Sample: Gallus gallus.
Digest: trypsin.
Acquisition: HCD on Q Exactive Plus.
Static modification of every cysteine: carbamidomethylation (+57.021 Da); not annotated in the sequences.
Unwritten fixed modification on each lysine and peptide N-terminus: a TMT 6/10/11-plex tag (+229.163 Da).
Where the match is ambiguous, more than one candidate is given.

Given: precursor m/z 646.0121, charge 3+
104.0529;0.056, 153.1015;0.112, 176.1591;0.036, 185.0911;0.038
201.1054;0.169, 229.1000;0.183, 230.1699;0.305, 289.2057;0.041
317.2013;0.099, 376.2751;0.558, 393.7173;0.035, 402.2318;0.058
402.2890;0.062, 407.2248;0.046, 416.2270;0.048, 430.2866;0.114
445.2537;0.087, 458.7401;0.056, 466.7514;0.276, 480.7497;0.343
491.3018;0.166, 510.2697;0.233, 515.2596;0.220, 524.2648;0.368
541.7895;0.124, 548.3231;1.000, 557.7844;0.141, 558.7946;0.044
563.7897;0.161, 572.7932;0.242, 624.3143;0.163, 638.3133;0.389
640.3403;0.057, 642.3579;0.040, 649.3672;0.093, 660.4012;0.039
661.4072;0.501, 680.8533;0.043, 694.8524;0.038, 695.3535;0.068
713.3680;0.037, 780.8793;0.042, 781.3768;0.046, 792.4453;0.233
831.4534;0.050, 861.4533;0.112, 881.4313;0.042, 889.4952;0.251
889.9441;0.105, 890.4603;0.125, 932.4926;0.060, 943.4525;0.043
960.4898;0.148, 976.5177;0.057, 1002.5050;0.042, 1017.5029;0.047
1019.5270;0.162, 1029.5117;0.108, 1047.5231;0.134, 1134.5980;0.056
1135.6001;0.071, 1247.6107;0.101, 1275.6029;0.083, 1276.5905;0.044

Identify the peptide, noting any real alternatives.
- REGTGTESPMIGDK | 99%

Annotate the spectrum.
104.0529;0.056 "imm M", 153.1015;0.112 "?", 176.1591;0.036 "?", 185.0911;0.038 "int SP"
201.1054;0.169 "int PM-28", 229.1000;0.183 "int PM", 230.1699;0.305 "intact tag", 289.2057;0.041 "?"
317.2013;0.099 "?", 376.2751;0.558 "y1", 393.7173;0.035 "?", 402.2318;0.058 "?"
402.2890;0.062 "?", 407.2248;0.046 "b6-18^2+", 416.2270;0.048 "b6^2+", 430.2866;0.114 "?"
445.2537;0.087 "y6^2+", 458.7401;0.056 "?", 466.7514;0.276 "?", 480.7497;0.343 "b7^2+"
491.3018;0.166 "y2", 510.2697;0.233 "?", 515.2596;0.220 "b8-18^2+", 524.2648;0.368 "b8^2+"
541.7895;0.124 "?", 548.3231;1.000 "y3", 557.7844;0.141 "?", 558.7946;0.044 "?"
563.7897;0.161 "b9-18^2+", 572.7932;0.242 "b9^2+", 624.3143;0.163 "?", 638.3133;0.389 "b10^2+"
640.3403;0.057 "p-17^3+", 642.3579;0.040 "?", 649.3672;0.093 "?", 660.4012;0.039 "?"
661.4072;0.501 "y4", 680.8533;0.043 "?", 694.8524;0.038 "b11^2+", 695.3535;0.068 "?"
713.3680;0.037 "b5-17", 780.8793;0.042 "b13^2+", 781.3768;0.046 "b13^2+ isotope", 792.4453;0.233 "y5"
831.4534;0.050 "b6", 861.4533;0.112 "?", 881.4313;0.042 "?", 889.4952;0.251 "y6"
889.9441;0.105 "?", 890.4603;0.125 "?", 932.4926;0.060 "a7", 943.4525;0.043 "?"
960.4898;0.148 "b7", 976.5177;0.057 "?", 1002.5050;0.042 "?", 1017.5029;0.047 "?"
1019.5270;0.162 "a8", 1029.5117;0.108 "b8-18", 1047.5231;0.134 "b8", 1134.5980;0.056 "?"
1135.6001;0.071 "?", 1247.6107;0.101 "?", 1275.6029;0.083 "b10", 1276.5905;0.044 "?"

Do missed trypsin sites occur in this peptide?
Total missed: 1 (after R1).

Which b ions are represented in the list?
b6, b7, b8, b9, b10, b11 and b13.

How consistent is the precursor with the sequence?
The expected m/z is 646.0119, making the error +0.4 ppm.